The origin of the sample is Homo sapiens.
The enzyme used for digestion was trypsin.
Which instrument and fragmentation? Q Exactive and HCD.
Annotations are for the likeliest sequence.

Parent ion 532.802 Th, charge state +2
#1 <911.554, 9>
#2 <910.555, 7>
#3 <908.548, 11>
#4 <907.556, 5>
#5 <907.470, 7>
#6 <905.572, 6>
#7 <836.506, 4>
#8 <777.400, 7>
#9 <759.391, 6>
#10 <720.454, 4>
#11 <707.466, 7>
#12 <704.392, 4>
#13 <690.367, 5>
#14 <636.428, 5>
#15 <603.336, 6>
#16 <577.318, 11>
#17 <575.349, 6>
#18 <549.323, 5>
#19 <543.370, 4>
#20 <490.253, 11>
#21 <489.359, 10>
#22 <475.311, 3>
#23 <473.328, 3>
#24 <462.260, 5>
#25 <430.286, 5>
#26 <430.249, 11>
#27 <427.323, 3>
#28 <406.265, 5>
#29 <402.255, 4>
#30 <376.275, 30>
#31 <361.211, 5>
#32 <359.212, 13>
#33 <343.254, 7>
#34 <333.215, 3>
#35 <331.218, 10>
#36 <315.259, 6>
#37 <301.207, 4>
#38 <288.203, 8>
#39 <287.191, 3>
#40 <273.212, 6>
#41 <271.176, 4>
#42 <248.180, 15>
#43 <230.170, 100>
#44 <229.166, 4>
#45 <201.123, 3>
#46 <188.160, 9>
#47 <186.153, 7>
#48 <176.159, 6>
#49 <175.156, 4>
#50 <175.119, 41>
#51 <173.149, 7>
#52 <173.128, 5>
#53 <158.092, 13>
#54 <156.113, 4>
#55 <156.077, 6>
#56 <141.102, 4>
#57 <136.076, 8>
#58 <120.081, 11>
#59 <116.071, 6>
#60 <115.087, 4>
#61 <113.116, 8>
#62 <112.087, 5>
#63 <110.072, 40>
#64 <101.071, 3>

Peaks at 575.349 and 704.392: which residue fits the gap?
The residue mass of glutamate (E) is 129.043, which matches the gap of 129.043.

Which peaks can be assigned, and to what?
- y1 +R, 175.119
- y2 +L, 288.203
- y5 +LSS, 575.349
- y6 +E, 704.392
- b1 +[+229.1629]-M, 361.211
- b2 +E, 490.253
- b3 +L, 603.336
- b4 +S, 690.367
- b5 +S, 777.400
- y1-NH3, 158.092
- y2-NH3, 271.176
- b5-H2O, 759.391
- a1, 333.215
- Imm-R-NH3, 112.087
- whole tag, 230.170

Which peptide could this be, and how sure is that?
[+229.1629]-MELSSLR
Match confidence: 99%

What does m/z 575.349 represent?
m/z 575.349 represents y5, namely the last 5 residues (LSSLR), charge 1+.